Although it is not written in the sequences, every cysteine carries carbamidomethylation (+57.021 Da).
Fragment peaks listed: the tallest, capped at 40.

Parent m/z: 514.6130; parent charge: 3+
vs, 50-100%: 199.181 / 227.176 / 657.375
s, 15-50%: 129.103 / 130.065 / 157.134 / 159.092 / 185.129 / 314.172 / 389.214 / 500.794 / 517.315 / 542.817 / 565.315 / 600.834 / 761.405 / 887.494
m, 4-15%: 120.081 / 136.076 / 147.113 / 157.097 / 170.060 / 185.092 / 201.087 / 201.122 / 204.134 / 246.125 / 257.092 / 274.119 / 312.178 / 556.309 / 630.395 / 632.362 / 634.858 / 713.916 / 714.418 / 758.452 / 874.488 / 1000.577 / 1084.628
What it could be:
1. WSPSPLIEDLKEK (prob. 99%)
Formula: C71H112N16O22 | Calculated monoisotopic mass: 1540.8137 Da | Error: +2.2 ppm | Matched intensity: 21%
Fragment ions: y1 at 147.113, y5 at 632.362, y6 at 761.405, y7 at 874.488, y9 at 1084.628, y9(2+) at 542.817, y11(2+) at 634.858, b2 at 274.119, y1-H2O at 129.103, a2 at 246.125, Imm-W at 159.092
Likely co-fragmented peptide: ILLAELEQLKGQGK/3 at m/z 513.98, with y2 at 204.134, b2 at 227.176, y4 at 389.214, y6 at 630.395, y7 at 758.452, y8 at 887.494, y9 at 1000.577

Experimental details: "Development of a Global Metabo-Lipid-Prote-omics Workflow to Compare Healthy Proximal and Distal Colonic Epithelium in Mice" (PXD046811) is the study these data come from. The biological source of the sample is Mus musculus. Digestion: trypsin. Acquired on Q Exactive HF-X with HCD.